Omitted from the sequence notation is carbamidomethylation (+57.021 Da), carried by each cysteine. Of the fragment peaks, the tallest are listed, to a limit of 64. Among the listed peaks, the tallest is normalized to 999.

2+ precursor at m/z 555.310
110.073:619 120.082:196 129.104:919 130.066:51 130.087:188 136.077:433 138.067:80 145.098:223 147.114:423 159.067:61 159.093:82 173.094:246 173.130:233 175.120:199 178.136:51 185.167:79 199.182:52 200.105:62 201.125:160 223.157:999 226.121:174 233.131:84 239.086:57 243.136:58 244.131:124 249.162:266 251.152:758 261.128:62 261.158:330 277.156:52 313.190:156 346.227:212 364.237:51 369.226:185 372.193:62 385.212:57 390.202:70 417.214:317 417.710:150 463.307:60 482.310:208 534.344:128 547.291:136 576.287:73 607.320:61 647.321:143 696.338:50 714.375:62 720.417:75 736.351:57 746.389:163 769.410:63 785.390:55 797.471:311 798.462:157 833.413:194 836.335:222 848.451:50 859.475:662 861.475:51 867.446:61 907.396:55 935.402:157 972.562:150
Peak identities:
y1 +K: 147.114
y2 +N: 261.158
y3 +E: 390.202
y4 +W: 576.287
y5 +A: 647.321
y6 +V: 746.389
y7 +L: 859.475
y8 +I: 972.562
b2 +HI: 251.152
b3 +L: 364.237
b4 +V: 463.307
b5 +A: 534.344
y1-H2O: 129.104
y1-NH3: 130.087
y2-NH3: 244.131
y3-H2O: 372.193
b3-H2O: 346.227
a2: 223.157
immonium H: 110.073
immonium W: 159.093
Rank 1: HILVAWENK, probability 90%
PTMs: none
Formula: C52H80N14O13
Observed mass: 1108.605 Da
Order not fixed by the main ion series: none

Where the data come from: The specimen is from Homo sapiens. Cleavage enzyme: trypsin. Tandem mass spectra were obtained by HCD.